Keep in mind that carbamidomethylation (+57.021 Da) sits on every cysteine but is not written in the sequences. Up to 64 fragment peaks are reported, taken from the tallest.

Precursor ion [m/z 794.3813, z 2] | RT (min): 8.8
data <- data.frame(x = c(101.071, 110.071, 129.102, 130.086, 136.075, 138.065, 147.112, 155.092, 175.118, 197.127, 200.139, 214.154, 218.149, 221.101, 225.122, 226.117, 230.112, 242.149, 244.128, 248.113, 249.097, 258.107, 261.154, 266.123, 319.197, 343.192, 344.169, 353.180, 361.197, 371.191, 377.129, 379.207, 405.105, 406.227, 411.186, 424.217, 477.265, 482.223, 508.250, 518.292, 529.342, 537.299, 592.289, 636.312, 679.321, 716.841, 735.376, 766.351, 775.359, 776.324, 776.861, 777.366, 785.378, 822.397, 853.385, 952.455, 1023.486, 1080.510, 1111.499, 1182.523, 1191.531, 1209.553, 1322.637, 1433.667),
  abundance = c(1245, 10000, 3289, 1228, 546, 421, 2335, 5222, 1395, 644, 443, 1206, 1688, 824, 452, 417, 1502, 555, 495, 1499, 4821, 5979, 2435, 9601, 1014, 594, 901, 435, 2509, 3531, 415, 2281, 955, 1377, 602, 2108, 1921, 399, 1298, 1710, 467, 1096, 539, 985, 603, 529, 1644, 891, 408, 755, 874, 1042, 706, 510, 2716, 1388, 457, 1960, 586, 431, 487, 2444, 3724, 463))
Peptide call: HQIEGAVSSSDASTAK (0.99)
PTMs: none; Molecular formula: C64H106N20O27; Theoretical neutral mass: 1586.7536 Da; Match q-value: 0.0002; Precursor neutral mass: 1586.748 Da; Residues the ladder does not order: H1-Q2
Peak identities: 101.071 [Imm-Q], 110.071 [Imm-H], 129.102 [y1-H2O], 130.086 [y1-NH3], 147.112 [y1], 200.139 [y2-H2O], 214.154 [internal QI-CO], 218.149 [y2], 242.149 [internal QI], 248.113 [b2-H2O], 249.097 [b2-NH3], 258.107 [internal EGA], 266.123 [b2], 319.197 [y3], 353.180 [internal QIE-H2O], 361.197 [b3-H2O], 371.191 [internal QIE], 377.129 [internal SSSD], 379.207 [b3], 406.227 [y4], 477.265 [y5], 508.250 [b4], 592.289 [y6], 636.312 [b6], 679.321 [y7], 716.841 [y15-H2O(2+)], 735.376 [b7], 766.351 [y8], 785.378 [precursor-H2O(2+)], 822.397 [b8], 853.385 [y9], 952.455 [y10], 1023.486 [y11], 1080.510 [y12], 1111.499 [b11], 1182.523 [b12], 1191.531 [y13-H2O], 1209.553 [y13], 1322.637 [y14], 1433.667 [y15-NH3]

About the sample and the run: The digest was prepared with trypsin. Spectra were recorded on Q Exactive HF using HCD fragmentation.